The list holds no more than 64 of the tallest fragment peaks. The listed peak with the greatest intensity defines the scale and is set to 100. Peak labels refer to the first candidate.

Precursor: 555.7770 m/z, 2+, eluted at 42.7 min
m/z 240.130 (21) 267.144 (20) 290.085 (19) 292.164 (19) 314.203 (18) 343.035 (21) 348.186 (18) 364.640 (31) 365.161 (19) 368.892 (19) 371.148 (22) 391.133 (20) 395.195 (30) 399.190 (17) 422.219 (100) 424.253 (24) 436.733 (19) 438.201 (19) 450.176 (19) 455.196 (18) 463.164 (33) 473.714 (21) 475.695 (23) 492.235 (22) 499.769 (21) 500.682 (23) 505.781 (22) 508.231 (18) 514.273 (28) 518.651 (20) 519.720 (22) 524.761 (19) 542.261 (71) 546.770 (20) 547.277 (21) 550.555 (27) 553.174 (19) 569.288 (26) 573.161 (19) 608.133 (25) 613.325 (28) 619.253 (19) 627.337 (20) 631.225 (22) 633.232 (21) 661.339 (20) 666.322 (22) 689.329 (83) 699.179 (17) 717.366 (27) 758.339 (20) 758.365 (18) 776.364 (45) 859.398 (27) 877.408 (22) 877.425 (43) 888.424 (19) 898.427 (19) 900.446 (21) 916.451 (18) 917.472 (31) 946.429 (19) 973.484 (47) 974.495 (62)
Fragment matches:
mz,ion
348.19,internal-SLF
395.20,b4
422.22,y4
473.71,b9-H2O++
514.27,a5
542.26,b5
546.77,parent-H2O++
569.29,y5
661.34,a6
689.33,b6
758.37,b7-H2O
776.36,b7
859.40,b8-H2O
877.43,b8
916.45,y8
946.43,b9-H2O
973.48,y9
Potential peptides: {"HGSLFFSTSK": "99%"}
Formula: C51H75N13O15
Error: -10.0 ppm
Backbone bonds with an ion: 7 of 9
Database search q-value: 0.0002

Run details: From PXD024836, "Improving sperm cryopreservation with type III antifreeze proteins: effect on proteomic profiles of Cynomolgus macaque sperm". Recorded for this sample: organism: Macaca fascicularis; material: sperm. Enzyme: trypsin. Spectra from timsTOF Pro.